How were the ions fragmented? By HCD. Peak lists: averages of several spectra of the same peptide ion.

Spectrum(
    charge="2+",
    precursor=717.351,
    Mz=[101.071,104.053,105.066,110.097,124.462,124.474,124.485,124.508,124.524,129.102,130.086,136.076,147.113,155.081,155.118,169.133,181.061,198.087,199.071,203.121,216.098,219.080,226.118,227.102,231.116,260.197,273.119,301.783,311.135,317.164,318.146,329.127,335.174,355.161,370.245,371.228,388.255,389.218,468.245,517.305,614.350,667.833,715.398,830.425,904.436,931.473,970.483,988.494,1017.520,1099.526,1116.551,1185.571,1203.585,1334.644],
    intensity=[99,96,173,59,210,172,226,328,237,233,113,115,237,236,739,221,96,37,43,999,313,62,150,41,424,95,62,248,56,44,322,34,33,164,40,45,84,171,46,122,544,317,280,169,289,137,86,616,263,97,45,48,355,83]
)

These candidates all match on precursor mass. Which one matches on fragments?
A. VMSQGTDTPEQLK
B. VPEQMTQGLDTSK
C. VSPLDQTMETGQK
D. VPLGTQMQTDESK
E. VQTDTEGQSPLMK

Answer: A
The b and y ion matches total 12 for A, 4 for B, 3 for C, 3 for D and 3 for E.

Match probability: 99%
Labelled peaks: 147.113 (y1), 260.197 (y2), 388.255 (y3), 614.350 (y5), 715.398 (y6), 830.425 (y7), 931.473 (y8), 988.494 (y9), 1116.551 (y10), 1203.585 (y11), 231.116 (b2), 318.146 (b3), 129.102 (y1-H2O), 130.086 (y1-NH3), 370.245 (y3-H2O), 371.228 (y3-NH3), 970.483 (y9-H2O), 1099.526 (y10-NH3), 1185.571 (y11-H2O), 203.121 (a2), 198.087 (internal-SQ-H2O), 216.098 (internal-SQ), 219.080 (internal-MS), 227.102 (internal-PE), 273.119 (internal-SQG), 355.161 (internal-PEQ), 468.245 (internal-PEQL), 101.071 (imm(Q)), 104.053 (imm(M))